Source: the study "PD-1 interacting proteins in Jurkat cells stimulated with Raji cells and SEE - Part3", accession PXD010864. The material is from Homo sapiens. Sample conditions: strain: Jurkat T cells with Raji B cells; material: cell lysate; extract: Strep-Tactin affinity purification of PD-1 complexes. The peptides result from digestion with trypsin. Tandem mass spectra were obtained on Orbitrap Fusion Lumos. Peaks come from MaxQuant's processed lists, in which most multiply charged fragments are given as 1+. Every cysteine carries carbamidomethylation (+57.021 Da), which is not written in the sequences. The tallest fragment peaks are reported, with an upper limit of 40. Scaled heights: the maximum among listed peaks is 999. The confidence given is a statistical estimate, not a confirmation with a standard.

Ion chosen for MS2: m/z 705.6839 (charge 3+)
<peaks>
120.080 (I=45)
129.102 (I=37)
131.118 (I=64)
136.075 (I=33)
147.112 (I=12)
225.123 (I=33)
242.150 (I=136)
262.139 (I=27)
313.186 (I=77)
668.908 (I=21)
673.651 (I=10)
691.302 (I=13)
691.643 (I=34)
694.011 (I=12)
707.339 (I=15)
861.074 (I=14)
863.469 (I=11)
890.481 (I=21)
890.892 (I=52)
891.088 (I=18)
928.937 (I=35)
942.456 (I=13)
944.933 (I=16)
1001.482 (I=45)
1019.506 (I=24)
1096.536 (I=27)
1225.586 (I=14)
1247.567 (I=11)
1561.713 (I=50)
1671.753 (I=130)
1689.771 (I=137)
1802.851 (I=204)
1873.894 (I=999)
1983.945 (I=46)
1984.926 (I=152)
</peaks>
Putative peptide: LQALQSQVEFLEQSMVDK with a sodium ion in place of a proton (+21.982 Da); the site is not settled
Certainty: probable, 90%
Organism: Homo sapiens | Measured neutral mass: 2114.030 Da
Ion assignments:
147.112	y1
262.139	y2
707.339	y6
1096.536	y9
1247.567	y10
1561.713	y13
1689.771	y14
1802.851	y15
1873.894	y16
1001.482	y17²⁺
242.150	b2
313.186	b3
1019.506	b9
129.102	y1-H2O
1671.753	y14-H2O
928.937	y16-NH3²⁺
1983.945	y17-H2O
1984.926	y17-NH3
225.123	b2-NH3
120.080	Imm-F